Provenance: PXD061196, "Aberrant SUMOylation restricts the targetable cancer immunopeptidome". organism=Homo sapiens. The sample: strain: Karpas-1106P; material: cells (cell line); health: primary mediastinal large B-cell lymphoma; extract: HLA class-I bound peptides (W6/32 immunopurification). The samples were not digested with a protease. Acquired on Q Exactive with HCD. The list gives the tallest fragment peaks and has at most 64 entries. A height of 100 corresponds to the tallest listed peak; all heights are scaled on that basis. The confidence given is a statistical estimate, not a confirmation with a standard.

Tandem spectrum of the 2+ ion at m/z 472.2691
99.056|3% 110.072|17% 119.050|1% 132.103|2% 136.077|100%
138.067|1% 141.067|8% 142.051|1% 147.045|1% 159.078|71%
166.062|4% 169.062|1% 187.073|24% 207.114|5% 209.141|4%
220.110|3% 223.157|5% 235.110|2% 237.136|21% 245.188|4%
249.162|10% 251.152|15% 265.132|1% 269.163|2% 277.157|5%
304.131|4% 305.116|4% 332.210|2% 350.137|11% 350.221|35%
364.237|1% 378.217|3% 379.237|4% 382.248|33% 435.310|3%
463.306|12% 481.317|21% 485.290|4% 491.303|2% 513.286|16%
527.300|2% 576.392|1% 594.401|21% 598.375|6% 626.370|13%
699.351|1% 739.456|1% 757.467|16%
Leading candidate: DAYLVHLI (firm)
Calculated monoisotopic mass: 942.5175 Da
Bond coverage: 6 of 7
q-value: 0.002
Protein's organism: Homo sapiens
Stretches of unproven order: D1-A2
Identified fragments:
imm(H) 110.072
y1 132.103
imm(Y) 136.077
a2 159.078
b2-H2O 169.062
b2 187.073
int(AY-CO) 207.114
int(VH-CO) 209.141
int(HL-CO) 223.157
int(AY) 235.110
int(VH) 237.136
y2 245.188
int(YL-CO) 249.162
int(HL) 251.152
int(YL) 277.157
b3 350.137
int(LVH) 350.221
y3-H2O 364.237
y6++ 379.237
y3 382.248
y4-H2O 463.306
y4 481.317
int(YLVH) 513.286
y5 594.401
b6 699.351
y6 757.467